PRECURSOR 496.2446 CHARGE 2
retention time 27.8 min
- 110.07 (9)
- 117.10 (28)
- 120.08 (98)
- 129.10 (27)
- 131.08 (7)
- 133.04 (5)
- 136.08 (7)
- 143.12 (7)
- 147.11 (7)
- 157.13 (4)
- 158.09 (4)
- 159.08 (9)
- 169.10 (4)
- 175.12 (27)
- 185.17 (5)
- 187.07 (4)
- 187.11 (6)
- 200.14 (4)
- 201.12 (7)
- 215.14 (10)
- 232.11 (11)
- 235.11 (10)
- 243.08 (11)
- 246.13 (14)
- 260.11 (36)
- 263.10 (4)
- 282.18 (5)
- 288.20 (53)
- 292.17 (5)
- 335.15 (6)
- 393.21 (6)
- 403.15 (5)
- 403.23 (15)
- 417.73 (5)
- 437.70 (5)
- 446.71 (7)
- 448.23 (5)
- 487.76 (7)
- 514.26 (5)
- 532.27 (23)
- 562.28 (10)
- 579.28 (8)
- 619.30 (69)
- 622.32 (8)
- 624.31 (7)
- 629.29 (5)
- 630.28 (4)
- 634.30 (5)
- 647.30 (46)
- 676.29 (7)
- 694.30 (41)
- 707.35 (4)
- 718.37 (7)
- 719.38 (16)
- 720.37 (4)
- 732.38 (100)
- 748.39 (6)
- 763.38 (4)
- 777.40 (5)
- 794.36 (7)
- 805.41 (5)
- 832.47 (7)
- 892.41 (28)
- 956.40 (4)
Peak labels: 175.12 [y1 +R], 335.15 [y2 +C(cam)], 448.23 [y3 +I], 562.28 [y4 +N], 619.30 [y5 +G], 732.38 [y6 +L], 892.41 [y7 +C(cam)], 446.71 [y7^2], 260.11 [b2 +VC(cam)], 158.09 [y1-NH3], 232.11 [a2], 133.04 [immonium C(cam)]
Leading candidate: VC(cam)LGNIC(cam)R
ID confidence: 0.99
Lower-ranked matches: n/a
Chemical formula: C39H70N14O12S2; Precursor mass error: +0.7 ppm; Share of listed intensity explained: 33%; Bonds covered: 7 of 7; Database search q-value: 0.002; Source protein: Low molecular weight phosphotyrosine protein phosphatase (Acp1, Q9D358); Organism: Mus musculus

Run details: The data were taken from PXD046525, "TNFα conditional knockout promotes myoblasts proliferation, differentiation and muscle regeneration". Source species: Mus musculus. Sample conditions: material: primary myoblasts; genotype: floxed control (Tnf flox); time: 2 days differentiation; extract: cytoplasmic protein fraction. The digest was prepared with trypsin. Data were collected with HCD fragmentation on Orbitrap Exploris 480.